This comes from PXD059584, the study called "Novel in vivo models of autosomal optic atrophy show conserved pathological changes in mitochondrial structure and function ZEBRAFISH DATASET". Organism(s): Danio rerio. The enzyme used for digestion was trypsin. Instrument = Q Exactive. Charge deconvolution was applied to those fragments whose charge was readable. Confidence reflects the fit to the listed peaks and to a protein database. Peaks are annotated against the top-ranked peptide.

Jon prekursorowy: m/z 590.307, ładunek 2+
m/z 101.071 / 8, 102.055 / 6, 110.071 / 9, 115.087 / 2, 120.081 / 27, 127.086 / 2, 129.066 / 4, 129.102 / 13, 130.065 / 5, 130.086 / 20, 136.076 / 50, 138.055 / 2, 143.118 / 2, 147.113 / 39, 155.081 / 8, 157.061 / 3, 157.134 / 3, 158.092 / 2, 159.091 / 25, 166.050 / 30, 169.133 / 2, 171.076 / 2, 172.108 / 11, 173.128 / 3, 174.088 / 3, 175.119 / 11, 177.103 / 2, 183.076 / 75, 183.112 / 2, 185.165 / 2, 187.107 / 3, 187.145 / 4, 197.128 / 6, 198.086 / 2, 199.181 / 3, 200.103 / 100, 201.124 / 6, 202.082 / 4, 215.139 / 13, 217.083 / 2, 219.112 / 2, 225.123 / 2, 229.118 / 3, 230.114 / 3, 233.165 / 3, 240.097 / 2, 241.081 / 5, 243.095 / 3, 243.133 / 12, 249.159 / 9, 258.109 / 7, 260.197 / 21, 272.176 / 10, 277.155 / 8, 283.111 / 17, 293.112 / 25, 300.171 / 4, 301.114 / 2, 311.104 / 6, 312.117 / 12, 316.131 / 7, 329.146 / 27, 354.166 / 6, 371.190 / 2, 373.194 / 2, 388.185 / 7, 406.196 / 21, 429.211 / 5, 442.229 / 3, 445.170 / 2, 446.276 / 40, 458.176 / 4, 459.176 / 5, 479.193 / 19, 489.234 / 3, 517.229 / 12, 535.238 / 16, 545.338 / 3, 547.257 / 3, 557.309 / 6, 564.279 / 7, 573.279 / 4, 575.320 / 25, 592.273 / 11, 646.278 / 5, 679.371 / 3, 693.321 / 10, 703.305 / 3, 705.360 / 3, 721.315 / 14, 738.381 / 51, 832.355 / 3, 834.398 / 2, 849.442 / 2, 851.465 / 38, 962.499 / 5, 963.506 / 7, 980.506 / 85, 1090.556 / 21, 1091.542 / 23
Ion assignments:
  147.113 y1+
  260.197 y2+
  446.276 y3+
  575.320 y4+
  738.381 y5+
  851.465 y6+
  980.506 y7+
  200.103 b2+
  329.146 b3+
  442.229 b4+
  129.102 y1-H2O+
  130.086 y1-NH3+
  557.309 y4-H2O+
  962.499 y7-H2O+
  1090.556 y8-H2O+
  1091.542 y8-NH3+
  183.076 b2-NH3+
  312.117 b3-NH3+
  172.108 a2+
  215.139 internal EL-CO
  225.123 internal EL-H2O
  230.114 internal QE-CO
  240.097 internal QE-H2O
  243.133 internal EL
  249.159 internal LY-CO
  258.109 internal QE
  272.176 internal WI-CO
  277.155 internal LY
  293.112 internal YE
  300.171 internal WI
  316.131 internal EW
  371.190 internal QEL
  388.185 internal ELY-H2O
  406.196 internal ELY
  429.211 internal EWI
  479.193 internal YEW
  535.238 internal ELYE
  592.273 internal LYEW
  101.071 Q immonium
  102.055 E immonium
  136.076 Y immonium
  159.091 W immonium
Shortlist:
1. AQELYEWIK | near certain
Modifications: none | Elemental formula: C56H82N12O16 | Monoisotopic mass: 1178.5972 Da | Bonds covered: 7 of 8 | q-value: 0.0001 | Protein match: Troponin T type 3a (Skeletal, fast) isoform X1 (tnnt3a, A0AC58IVY9) | Location: 230-238 | Observed mass: 1178.599 Da | Stretches of unproven order: A1-Q2